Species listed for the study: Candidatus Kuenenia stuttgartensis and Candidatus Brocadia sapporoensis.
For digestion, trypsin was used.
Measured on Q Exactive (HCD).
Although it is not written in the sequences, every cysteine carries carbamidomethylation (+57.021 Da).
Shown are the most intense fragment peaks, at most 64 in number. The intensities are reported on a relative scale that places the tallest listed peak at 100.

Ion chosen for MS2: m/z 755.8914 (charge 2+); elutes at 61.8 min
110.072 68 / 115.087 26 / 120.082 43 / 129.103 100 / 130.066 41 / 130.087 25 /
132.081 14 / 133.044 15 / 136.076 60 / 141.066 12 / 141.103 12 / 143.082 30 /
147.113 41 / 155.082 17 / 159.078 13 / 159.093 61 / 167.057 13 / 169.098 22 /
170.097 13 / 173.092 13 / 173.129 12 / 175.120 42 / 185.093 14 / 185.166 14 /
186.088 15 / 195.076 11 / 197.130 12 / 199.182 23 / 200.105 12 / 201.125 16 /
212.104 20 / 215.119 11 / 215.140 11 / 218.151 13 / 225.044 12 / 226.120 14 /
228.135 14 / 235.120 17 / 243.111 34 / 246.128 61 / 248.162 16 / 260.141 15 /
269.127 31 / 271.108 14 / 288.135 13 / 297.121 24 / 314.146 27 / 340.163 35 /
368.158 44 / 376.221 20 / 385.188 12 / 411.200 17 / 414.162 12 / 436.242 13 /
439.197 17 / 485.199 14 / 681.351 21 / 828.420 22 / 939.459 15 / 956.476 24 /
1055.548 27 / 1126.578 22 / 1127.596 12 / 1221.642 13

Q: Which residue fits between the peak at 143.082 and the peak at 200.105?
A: Delta = 57.023; match: glycine (G) (residue mass 57.021).

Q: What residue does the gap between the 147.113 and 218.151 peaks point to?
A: They sit 71.038 apart, and that matches alanine (A) (residue mass 71.037).

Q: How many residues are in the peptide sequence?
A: 15 residues long.

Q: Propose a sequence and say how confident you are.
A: AAGNAAVQFTNTFAK (almost certain)

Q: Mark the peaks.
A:
| m/z | ion |
|---|---|
| 129.10 | y1-H2O |
| 368.16 | b5-NH3 |
| 120.08 | Imm-F |
| 147.11 | y1 |
| 243.11 | AGN internal |
| 143.08 | b2 |
| 314.15 | b4 |
| 1055.55 | y9 |
| 115.09 | a2 |
| 130.09 | y1-NH3 |
| 956.48 | y8 |
| 297.12 | b4-NH3 |
| 1126.58 | y10 |
| 828.42 | y7 |
| 681.35 | y6 |
| 439.20 | b6-NH3 |
| 201.13 | y2-NH3 |
| 939.46 | y8-NH3 |
| 218.15 | y2 |
| 385.19 | b5 |
| 200.11 | b3 |

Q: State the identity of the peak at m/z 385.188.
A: For m/z 385.188, the assignment is b5: the first 5 residues (AAGNA), charge 1+.

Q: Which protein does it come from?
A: Putative general secretion pathway protein D (pulD, A0A6G7GUN4, Kuenenia stuttgartiensis), residues 458 to 472.

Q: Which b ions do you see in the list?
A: b2, b3, b4 and b5.